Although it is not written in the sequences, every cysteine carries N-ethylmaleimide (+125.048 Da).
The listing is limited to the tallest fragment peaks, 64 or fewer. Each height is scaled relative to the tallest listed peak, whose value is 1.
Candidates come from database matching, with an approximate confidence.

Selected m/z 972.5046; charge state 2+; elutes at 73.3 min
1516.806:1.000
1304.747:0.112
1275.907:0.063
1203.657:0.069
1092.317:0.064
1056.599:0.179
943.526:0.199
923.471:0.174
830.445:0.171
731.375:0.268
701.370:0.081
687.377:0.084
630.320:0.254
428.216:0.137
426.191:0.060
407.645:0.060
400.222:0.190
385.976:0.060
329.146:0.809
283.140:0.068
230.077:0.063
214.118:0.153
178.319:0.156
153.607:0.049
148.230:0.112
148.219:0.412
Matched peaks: 630.32 = y7; 731.38 = y8 +T; 830.45 = y9 +V; 943.53 = y10 +I; 1056.60 = y11 +I; 1203.66 = y12 +F; 1304.75 = y13 +T; 1516.81 = y15 +PD; 214.12 = b2 +VN; 329.15 = b3 +D; 428.22 = b4 +V; 701.37 = y14-H2O^2; 400.22 = a4; 230.08 = ND internal; 283.14 = GPQ internal; 687.38 = PDTFII internal
Candidate: VNDVPDTFIIVTGPQGSGK (almost certain)
Theoretical neutral mass: 1943.0000 Da; Error: -2.8 ppm; Intensity explained: 76%; Backbone bonds with an ion: 10 of 18; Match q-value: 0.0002; Precursor neutral mass: 1942.995 Da; Order taken from the database: V1-N2, P5-D6, G13-K19

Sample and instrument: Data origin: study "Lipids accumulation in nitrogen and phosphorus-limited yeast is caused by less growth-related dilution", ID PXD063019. The study's record names Yarrowia lipolytica and Rhodotorula toruloides. Sample details: strain: IFO0880; material: cells; method: label-free data-dependent acquisition, Orbitrap Fusion Lumos. Digested with trypsin. Fragmented by HCD.